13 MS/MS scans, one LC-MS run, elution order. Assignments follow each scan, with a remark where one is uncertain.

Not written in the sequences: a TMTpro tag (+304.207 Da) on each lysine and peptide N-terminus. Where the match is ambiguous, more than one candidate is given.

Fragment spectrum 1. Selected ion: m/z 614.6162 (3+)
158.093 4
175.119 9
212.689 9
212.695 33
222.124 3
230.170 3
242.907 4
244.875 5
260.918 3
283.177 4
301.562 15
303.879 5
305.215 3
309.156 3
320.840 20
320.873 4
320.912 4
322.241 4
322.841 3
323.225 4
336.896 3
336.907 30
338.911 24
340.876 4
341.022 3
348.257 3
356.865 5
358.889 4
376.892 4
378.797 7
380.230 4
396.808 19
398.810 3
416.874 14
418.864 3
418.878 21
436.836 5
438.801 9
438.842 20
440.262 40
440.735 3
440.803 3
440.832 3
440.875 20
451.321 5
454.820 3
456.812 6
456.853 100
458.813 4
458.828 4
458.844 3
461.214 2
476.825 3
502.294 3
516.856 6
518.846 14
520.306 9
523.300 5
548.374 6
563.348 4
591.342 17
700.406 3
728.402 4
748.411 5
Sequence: GASAHTS[Phospho]PQT[Phospho]PPAR [likely, 75%]; GASAHT[Phospho]SPQT[Phospho]PPAR [long shot, 20%]
Positional isomers that this scan does not fully resolve.
Peak labels, taking the likeliest candidate: 158.093: y1-NH3, 175.119: y1, 305.215: whole tag, 440.262: y4, 502.294: b3-H2O, 520.306: b3, 523.300: y5-H3PO4, 563.348: a4, 591.342: b4, 700.406: a5, 728.402: b5, 748.411: y7-H3PO4

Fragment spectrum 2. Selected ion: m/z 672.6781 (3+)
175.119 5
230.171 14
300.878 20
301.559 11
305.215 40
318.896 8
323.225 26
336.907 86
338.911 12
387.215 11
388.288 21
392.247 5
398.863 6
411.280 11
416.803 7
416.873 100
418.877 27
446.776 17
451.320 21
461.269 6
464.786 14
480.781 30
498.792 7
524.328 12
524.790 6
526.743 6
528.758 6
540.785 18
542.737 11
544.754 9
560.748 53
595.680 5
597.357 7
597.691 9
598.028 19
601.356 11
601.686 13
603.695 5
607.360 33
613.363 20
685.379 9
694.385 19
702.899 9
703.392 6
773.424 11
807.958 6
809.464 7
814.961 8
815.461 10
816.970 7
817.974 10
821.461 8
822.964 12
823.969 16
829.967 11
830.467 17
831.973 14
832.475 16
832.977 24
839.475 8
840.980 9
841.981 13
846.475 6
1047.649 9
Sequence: SS[Phospho]RSS[Phospho]PELTRK [toss-up, 50%]; SS[Phospho]RS[Phospho]SPELTRK [long shot, 20%]; SSRS[Phospho]S[Phospho]PELTRK [long shot, 20%]; none of these [long shot, 10%]
Positional isomers that this scan does not fully resolve.
Peak labels, taking the likeliest candidate: 305.215: whole tag, 392.247: b1, 411.280: y4(2+), 451.320: y1, 461.269: b2-H3PO4, 524.328: y6(2+), 1047.649: y6

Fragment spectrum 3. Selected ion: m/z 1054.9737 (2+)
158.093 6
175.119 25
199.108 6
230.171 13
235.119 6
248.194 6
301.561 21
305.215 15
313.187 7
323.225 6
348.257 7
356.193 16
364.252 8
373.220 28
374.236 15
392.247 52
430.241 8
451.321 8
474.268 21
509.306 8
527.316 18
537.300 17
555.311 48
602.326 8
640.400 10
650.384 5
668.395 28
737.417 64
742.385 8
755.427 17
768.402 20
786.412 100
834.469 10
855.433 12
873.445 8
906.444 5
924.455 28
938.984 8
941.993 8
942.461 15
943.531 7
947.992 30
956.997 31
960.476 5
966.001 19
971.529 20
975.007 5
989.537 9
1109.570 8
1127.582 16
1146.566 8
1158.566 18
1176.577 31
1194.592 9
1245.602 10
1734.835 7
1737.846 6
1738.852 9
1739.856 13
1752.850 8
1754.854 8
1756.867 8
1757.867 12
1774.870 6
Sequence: SYIS[Phospho]PHSS[Phospho]PSQTPTR [likely, 80%]; SYIS[Phospho]PHS[Phospho]SPSQTPTR [long shot, 10%]; SYISPHS[Phospho]S[Phospho]PSQTPTR [long shot, 5%]
Positional isomers that this scan does not fully resolve.
Peak labels, taking the likeliest candidate: 158.093: y1-NH3, 175.119: y1, 199.108: internal TP, 235.119: internal PH, 305.215: whole tag, 356.193: y3-NH3, 364.252: a1, 373.220: y3, 392.247: b1, 474.268: y4, 527.316: a2, 537.300: b2-H2O, 555.311: b2, 602.326: y5, 640.400: a3, 650.384: b3-H2O, 668.395: b3, 737.417: b4-H3PO4, 768.402: y7-H2O, 786.412: y7, 834.469: b5-H3PO4, 855.433: y8-H3PO4, 942.461: y9-H3PO4, 971.529: b6-H3PO4, 1176.577: y11-H3PO4

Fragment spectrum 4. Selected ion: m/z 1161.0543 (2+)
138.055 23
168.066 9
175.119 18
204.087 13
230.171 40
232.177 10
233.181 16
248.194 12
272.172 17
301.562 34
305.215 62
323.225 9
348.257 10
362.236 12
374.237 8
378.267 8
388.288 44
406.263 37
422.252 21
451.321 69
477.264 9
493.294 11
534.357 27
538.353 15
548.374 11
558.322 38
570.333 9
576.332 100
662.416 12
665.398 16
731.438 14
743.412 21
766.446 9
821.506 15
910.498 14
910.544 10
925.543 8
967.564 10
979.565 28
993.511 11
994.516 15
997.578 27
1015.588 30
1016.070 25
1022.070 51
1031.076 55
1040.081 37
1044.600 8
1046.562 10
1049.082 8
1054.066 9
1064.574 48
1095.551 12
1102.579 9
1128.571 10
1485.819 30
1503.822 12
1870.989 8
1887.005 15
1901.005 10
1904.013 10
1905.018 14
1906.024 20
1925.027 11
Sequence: TST[Phospho]PVRS[Phospho]PGGSTMM[Oxidation]K [toss-up, 45%]; TST[Phospho]PVRS[Phospho]PGGSTM[Oxidation]MK [toss-up, 40%]; none of these [long shot, 15%]
Positional isomers that this scan does not fully resolve.
Peak labels, taking the likeliest candidate: 305.215: whole tag, 378.267: a1, 406.263: b1, 451.321: y1, 493.294: b2, 534.357: y2-CH4SO, 576.332: b3-H3PO4, 665.398: y3-CH4SO, 766.446: y4-CH4SO, 910.498: y6-CH4SO, 1064.574: y8-CH4SO, 1095.551: b7-H3PO4, 1128.571: y8

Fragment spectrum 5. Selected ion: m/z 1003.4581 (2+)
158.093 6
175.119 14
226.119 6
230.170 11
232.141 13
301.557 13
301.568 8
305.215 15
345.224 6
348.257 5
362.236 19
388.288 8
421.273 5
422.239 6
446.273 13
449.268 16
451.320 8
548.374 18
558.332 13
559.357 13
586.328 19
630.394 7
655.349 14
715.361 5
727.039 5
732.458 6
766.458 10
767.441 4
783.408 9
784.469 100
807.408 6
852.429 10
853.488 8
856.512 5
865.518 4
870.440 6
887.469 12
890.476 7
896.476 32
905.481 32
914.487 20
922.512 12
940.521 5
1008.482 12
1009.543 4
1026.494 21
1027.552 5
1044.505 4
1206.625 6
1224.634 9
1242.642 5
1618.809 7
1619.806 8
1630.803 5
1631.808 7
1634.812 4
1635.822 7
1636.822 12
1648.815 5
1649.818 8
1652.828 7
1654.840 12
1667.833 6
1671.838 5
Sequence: GSHS[Phospho]QSSS[Phospho]PGALTLGR [very likely, 95%]
Peak labels: 158.093: y1-NH3, 175.119: y1, 226.119: internal PGA, 232.141: y2, 305.215: whole tag, 345.224: y3, 362.236: b1, 421.273: a2, 446.273: y4, 449.268: b2, 558.332: a3, 559.357: y5, 586.328: b3, 630.394: y6, 655.349: b4-H3PO4, 766.458: y8-H2O, 767.441: y8-NH3, 783.408: b5-H3PO4, 784.469: y8, 853.488: y9-H3PO4, 870.440: b6-H3PO4, 940.521: y10-H3PO4, 1027.552: y11-H3PO4

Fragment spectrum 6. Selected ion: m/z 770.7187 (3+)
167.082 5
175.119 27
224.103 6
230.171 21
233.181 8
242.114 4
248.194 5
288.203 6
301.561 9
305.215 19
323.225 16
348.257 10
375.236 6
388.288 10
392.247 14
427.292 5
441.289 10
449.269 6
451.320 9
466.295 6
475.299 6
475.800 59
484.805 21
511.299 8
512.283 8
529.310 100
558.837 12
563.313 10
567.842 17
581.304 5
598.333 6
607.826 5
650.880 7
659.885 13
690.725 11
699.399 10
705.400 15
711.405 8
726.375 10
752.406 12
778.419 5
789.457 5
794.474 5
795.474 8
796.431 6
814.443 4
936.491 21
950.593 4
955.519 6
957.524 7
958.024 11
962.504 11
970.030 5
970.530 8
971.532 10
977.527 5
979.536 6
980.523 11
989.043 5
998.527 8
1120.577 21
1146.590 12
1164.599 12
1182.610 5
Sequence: SGKS[Phospho]PSPSPTS[Phospho]PGSLR [likely, 65%]; SGKS[Phospho]PS[Phospho]PSPTSPGSLR [long shot, 25%]
Positional isomers that this scan does not fully resolve.
Peak labels, taking the likeliest candidate: 175.119: y1, 224.103: internal PGS-H2O, 242.114: internal PGS, 288.203: y2, 305.215: whole tag, 375.236: y3, 392.247: b1, 441.289: b3(2+), 449.269: b2, 475.800: b4-H3PO4(2+), 511.299: y5-H2O, 512.283: y5-NH3, 529.310: y5, 567.842: b6-H3PO4(2+), 598.333: y6-H3PO4, 607.826: b6-H2O(2+), 659.885: b8-H3PO4(2+), 796.431: y8-H3PO4, 950.593: b4-H3PO4, 980.523: y10-H3PO4, 1164.599: y12-H3PO4

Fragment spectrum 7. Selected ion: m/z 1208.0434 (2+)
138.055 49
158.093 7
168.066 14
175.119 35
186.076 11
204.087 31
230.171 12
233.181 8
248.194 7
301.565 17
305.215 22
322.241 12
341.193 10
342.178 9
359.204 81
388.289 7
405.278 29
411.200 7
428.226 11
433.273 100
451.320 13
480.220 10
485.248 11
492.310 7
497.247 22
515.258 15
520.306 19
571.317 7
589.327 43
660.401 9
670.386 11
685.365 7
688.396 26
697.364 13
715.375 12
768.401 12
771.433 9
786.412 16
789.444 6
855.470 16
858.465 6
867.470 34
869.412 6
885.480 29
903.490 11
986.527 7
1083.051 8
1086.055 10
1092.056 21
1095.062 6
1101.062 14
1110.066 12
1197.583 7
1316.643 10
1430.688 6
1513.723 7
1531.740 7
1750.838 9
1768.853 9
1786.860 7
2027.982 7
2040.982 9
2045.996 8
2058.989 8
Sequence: QSS[Phospho]VTSQSQDVASLSS[Phospho]PSR [near certain, 98%]
Peak labels: 158.093: y1-NH3, 175.119: y1, 305.215: whole tag, 341.193: y3-H2O, 342.178: y3-NH3, 359.204: y3, 405.278: a1, 428.226: y4-H3PO4, 433.273: b1, 492.310: a2, 515.258: y5-H3PO4, 520.306: b2, 589.327: b3-H3PO4, 688.396: b4-H3PO4, 715.375: y7-H3PO4, 786.412: y8-H3PO4, 789.444: b5-H3PO4, 869.412: b5-H2O, 885.480: y9-H3PO4, 1430.688: y14-H3PO4, 1531.740: y15-H3PO4

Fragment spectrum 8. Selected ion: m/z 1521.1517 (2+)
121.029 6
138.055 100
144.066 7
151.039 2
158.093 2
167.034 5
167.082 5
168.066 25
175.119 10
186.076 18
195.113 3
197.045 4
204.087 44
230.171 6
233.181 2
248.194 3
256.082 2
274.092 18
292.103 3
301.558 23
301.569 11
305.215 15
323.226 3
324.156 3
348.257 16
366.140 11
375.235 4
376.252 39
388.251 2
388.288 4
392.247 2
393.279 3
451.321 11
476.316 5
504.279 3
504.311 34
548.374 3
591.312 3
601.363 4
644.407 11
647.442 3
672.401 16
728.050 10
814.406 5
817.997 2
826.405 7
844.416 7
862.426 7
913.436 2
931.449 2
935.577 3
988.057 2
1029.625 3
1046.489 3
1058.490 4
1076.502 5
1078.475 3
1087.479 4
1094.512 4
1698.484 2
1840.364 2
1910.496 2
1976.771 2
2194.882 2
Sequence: AQPAPPELNS[Phospho]ESEDYS[Phospho]PSSSETVR [toss-up, 45%]; AQPAPPELNSES[Phospho]EDYS[Phospho]PSSSETVR [toss-up, 40%]; none of these [long shot, 15%]
Positional isomers that this scan does not fully resolve.
Peak labels, taking the likeliest candidate: 158.093: y1-NH3, 175.119: y1, 305.215: whole tag, 324.156: internal PPE, 348.257: a1, 375.235: y3, 376.252: b1, 476.316: a2, 504.279: y4, 504.311: b2, 591.312: y5, 601.363: b3, 644.407: a4, 672.401: b4, 844.416: y8-H2O, 862.426: y8, 931.449: y9-H3PO4, 1094.512: y10-H3PO4

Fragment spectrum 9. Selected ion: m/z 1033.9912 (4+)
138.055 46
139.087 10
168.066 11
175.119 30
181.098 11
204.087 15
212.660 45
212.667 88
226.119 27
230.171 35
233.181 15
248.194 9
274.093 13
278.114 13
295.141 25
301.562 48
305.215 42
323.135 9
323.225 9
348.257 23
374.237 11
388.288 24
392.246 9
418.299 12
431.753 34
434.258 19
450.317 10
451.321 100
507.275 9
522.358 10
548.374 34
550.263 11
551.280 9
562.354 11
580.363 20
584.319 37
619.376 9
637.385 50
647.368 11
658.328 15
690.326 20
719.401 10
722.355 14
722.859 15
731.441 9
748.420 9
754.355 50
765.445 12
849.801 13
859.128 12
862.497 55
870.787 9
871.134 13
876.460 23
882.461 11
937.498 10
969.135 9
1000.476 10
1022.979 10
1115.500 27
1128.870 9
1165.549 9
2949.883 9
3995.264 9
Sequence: REESPM[Oxidation]DVDQPSPSAQDTQSIVISDGT[Phospho]PQGEK [long shot, 35%]; REESPM[Oxidation]DVDQPS[Phospho]PSAQDTQSIVISDGTPQGEK [long shot, 20%]; REESPM[Oxidation]DVDQPSPSAQDTQSIVIS[Phospho]DGTPQGEK [long shot, 15%]; REESPM[Oxidation]DVDQPSPS[Phospho]AQDTQSIVISDGTPQGEK [long shot, 5%]; none of these [long shot, 25%]
Positional isomers that this scan does not fully resolve.
Peak labels, taking the likeliest candidate: 305.215: whole tag, 431.753: y5(2+), 451.321: y1, 562.354: y2-H2O, 580.363: y2, 619.376: y3-H2O, 637.385: y3, 690.326: b9(2+), 719.401: b3, 748.420: y4-NH3, 754.355: b10(2+), 765.445: y4, 862.497: y5, 1165.549: b7

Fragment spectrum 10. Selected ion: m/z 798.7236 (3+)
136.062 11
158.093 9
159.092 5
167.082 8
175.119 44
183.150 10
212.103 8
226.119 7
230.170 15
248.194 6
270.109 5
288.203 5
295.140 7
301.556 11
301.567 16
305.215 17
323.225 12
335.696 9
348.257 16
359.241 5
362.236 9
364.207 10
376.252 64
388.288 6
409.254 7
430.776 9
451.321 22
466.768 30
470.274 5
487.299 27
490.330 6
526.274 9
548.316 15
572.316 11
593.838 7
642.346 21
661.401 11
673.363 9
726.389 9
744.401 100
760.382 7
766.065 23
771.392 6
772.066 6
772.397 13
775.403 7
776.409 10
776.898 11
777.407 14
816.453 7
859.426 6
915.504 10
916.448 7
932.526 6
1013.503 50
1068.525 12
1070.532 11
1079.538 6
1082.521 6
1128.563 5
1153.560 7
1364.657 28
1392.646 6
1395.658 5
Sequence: GWLRDPNAS[Phospho]PGDAGEQAIR [near certain, 99%]
Peak labels: 158.093: y1-NH3, 159.092: imm(W), 175.119: y1, 212.103: internal PN, 270.109: internal PGD, 288.203: y2, 305.215: whole tag, 359.241: y3, 362.236: b1, 409.254: b4(2+), 466.768: b5(2+), 470.274: y4-NH3, 487.299: y4, 548.316: b2, 572.316: b7(2+), 642.346: b9-H3PO4(2+), 661.401: b3, 673.363: y6, 726.389: y7-H2O, 744.401: y7, 766.065: precursor-H3PO4(3+), 776.898: b12-H3PO4(2+), 859.426: y8, 915.504: b5-NH3, 916.448: y9, 932.526: b5, 1013.503: y10, 1082.521: y11-H3PO4, 1153.560: y12-H3PO4

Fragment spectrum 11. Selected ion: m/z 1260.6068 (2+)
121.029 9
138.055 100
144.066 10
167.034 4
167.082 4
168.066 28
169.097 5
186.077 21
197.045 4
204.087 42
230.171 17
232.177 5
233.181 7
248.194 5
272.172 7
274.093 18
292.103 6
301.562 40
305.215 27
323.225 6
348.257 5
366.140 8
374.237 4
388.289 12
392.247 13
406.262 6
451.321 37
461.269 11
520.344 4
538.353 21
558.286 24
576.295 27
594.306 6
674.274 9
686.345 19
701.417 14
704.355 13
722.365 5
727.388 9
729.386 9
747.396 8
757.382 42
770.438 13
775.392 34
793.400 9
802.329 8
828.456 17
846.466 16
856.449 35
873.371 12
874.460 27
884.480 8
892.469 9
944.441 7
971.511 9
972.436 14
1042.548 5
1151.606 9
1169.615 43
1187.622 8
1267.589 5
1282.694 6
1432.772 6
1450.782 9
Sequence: SS[Phospho]DQAVPAIPTSNS[Phospho]YSK [very likely, 90%]; S[Phospho]SDQAVPAIPTSNS[Phospho]YSK [long shot, 5%]
Positional isomers that this scan does not fully resolve.
Peak labels, taking the likeliest candidate: 305.215: whole tag, 392.247: b1, 451.321: y1, 461.269: b2-H3PO4, 520.344: y2-H2O, 538.353: y2, 576.295: b3-H3PO4, 674.274: b3, 701.417: y3, 704.355: b4-H3PO4, 770.438: y4-H3PO4, 775.392: b5-H3PO4, 802.329: b4, 873.371: b5, 874.460: b6-H3PO4, 884.480: y5-H3PO4, 944.441: a6, 971.511: b7-H3PO4, 972.436: b6, 1042.548: b8-H3PO4, 1169.615: y8-H3PO4, 1267.589: y8, 1282.694: y9-H3PO4, 1450.782: y11-H3PO4

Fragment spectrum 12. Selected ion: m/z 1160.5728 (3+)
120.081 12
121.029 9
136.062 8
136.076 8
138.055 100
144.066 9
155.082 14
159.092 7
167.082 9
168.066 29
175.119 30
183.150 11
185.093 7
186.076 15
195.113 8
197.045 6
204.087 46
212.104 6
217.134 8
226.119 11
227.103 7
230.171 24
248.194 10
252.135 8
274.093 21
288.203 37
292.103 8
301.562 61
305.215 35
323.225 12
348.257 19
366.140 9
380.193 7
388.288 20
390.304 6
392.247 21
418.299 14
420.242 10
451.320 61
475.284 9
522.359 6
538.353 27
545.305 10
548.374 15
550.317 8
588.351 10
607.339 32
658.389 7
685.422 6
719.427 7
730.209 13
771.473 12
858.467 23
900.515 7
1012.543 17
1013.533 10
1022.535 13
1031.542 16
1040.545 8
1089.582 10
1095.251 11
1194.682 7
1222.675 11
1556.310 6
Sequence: STGGPPGPGPLPGPQGLS[Phospho]S[Phospho]SSGSRELLGAELR [long shot, 10%]; STGGPPGPGPLPGPQGLS[Phospho]SS[Phospho]SGSRELLGAELR [long shot, 10%]; STGGPPGPGPLPGPQGLSS[Phospho]S[Phospho]SGSRELLGAELR [long shot, 10%]; STGGPPGPGPLPGPQGLSSS[Phospho]SGS[Phospho]RELLGAELR [long shot, 10%]; none of these [toss-up, 60%]
Positional isomers that this scan does not fully resolve.
Peak labels, taking the likeliest candidate: 175.119: y1, 212.104: internal GGP, 252.135: internal GPP, 288.203: y2, 305.215: whole tag, 380.193: internal PGPQ, 392.247: b1, 475.284: b2-H2O, 545.305: y5, 550.317: b3, 607.339: b4, 658.389: y6, 771.473: y7, 858.467: b7, 900.515: y8, 1012.543: b9, 1194.682: a11, 1222.675: b11

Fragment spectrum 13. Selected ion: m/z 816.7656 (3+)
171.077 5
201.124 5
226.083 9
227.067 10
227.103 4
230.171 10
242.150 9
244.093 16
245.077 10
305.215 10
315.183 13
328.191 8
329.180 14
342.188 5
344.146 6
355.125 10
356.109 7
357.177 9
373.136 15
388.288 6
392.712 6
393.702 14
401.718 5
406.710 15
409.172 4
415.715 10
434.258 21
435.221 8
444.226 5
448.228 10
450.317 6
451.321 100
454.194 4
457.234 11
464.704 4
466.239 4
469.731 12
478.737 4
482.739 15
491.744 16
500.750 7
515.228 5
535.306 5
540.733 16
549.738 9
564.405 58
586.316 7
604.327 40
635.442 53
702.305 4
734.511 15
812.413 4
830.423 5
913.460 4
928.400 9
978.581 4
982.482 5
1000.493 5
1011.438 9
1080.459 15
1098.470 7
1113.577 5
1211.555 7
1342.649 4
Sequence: ETS[Phospho]PETSLIQDEVALK [near certain, 98%]
Peak labels: 201.124: internal SL, 227.067: internal DE-H2O, 227.103: internal PE, 242.150: internal IQ, 244.093: internal QD, 245.077: internal DE, 305.215: whole tag, 344.146: internal DEV, 355.125: internal QDE-H2O, 357.177: internal IQD, 373.136: internal QDE, 434.258: b1, 451.321: y1, 535.306: b2, 564.405: y2, 604.327: b3-H3PO4, 635.442: y3, 702.305: b3, 734.511: y4, 830.423: b5-H3PO4, 928.400: b5, 978.581: y6, 1011.438: b6-H2O, 1098.470: b7-H2O, 1211.555: b8-H2O, 1342.649: b9

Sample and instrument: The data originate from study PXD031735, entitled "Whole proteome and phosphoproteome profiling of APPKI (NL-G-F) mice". Sample species: Mus musculus. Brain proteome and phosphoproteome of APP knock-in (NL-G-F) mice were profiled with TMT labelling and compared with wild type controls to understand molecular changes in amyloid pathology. Sample details: material: brain. Enzyme used for proteolysis: trypsin. Setup: Q Exactive HF, HCD.